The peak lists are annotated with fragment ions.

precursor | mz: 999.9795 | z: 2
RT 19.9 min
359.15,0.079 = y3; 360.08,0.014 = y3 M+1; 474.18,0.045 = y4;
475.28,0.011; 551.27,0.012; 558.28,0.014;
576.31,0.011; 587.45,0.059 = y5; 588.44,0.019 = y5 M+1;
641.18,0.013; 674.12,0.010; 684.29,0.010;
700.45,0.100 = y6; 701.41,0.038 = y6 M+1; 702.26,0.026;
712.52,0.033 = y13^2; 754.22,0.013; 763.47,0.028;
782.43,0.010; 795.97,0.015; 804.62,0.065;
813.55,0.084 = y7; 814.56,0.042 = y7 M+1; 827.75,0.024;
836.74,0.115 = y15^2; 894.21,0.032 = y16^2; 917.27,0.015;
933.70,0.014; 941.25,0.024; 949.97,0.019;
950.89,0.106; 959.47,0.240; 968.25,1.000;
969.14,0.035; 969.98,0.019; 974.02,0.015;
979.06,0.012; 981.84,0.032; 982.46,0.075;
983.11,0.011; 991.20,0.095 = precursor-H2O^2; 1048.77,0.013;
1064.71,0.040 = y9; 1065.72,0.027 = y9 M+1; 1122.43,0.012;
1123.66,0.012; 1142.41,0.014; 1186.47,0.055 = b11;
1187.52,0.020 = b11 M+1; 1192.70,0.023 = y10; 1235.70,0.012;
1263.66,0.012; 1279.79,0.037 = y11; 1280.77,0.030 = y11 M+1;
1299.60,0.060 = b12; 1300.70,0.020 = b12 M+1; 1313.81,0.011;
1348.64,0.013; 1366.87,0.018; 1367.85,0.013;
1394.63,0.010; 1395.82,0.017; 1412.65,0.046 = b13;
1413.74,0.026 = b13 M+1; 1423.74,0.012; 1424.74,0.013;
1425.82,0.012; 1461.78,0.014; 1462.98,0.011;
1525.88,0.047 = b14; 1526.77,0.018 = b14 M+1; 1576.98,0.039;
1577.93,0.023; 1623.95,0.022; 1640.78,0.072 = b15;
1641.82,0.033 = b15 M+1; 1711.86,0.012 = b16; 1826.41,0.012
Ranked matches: {"(pyro)-QTDM(ox)TGSSQNHLLLDALR": "99%"}
Modified residues: cyclisation to pyroglutamate on the N-terminus and oxidation on M4
Monoisotopic mass: 1997.9477 Da
Mass error: -1.6 ppm
Bonds covered: 12 of 17
From protein: Kinesin-like protein KIF21B (Kif21b, Q9QXL1)
Taxon: Mus musculus
Precursor neutral mass: 1997.944 Da
Residues whose order the peaks leave open: Q1-T2, M4-T5, G6-S7, N10-H11, L17-R18

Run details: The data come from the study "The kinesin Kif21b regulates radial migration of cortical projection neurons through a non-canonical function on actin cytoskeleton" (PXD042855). Sample organism: Mus musculus. Cleavage enzyme: trypsin. Mass spectrometer Orbitrap Exploris 480, fragmentation CID. Low-resolution MS/MS; allow 0.5 m/z on fragment masses.